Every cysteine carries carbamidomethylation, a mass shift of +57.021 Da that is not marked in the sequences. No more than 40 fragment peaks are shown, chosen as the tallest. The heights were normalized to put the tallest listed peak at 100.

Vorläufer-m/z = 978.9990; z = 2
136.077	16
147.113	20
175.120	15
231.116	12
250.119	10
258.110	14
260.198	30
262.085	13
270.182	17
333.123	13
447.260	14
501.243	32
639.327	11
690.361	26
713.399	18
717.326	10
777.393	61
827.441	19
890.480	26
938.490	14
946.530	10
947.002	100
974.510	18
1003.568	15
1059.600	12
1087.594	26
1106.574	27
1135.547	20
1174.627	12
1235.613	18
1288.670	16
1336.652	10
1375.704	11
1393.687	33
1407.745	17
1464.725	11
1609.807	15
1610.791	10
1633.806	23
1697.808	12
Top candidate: RAGTDVINFLSNFM(+15.99)DLK [99%]
Mods: oxidation on M14
Elemental formula: C86H137N23O27S
Monoisotopic mass: 1955.9775 Da
Mass error: +3.0 ppm
Explained intensity: 49%
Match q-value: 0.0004
Stretches of unproven order: R1-D5, V6-I7, F13-D15
What each peak is:
136.077	16 (none)
147.113	20 (y1)
175.120	15 (none)
231.116	12 (none)
250.119	10 (none)
258.110	14 (none)
260.198	30 (y2)
262.085	13 (none)
270.182	17 (none)
333.123	13 (none)
447.260	14 (none)
501.243	32 (b5)
639.327	11 (none)
690.361	26 (none)
713.399	18 (b7)
717.326	10 (none)
777.393	61 (y13-18^2)
827.441	19 (b8)
890.480	26 (none)
938.490	14 (none)
946.530	10 (none)
947.002	100 (precursor-64^2)
974.510	18 (b9)
1003.568	15 (none)
1059.600	12 (a10)
1087.594	26 (b10)
1106.574	27 (none)
1135.547	20 (none)
1174.627	12 (b11)
1235.613	18 (none)
1288.670	16 (b12)
1336.652	10 (none)
1375.704	11 (none)
1393.687	33 (none)
1407.745	17 (none)
1464.725	11 (none)
1609.807	15 (none)
1610.791	10 (none)
1633.806	23 (b15-64)
1697.808	12 (b15)

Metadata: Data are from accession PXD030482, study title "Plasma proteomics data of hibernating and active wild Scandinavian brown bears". This one is from Ursus arctos arctos. Recorded for this sample: material: blood plasma (EDTA); extract: 50K MWCO filter permeate. Proteins were digested with trypsin. Run on Q Exactive HF, fragmented with HCD.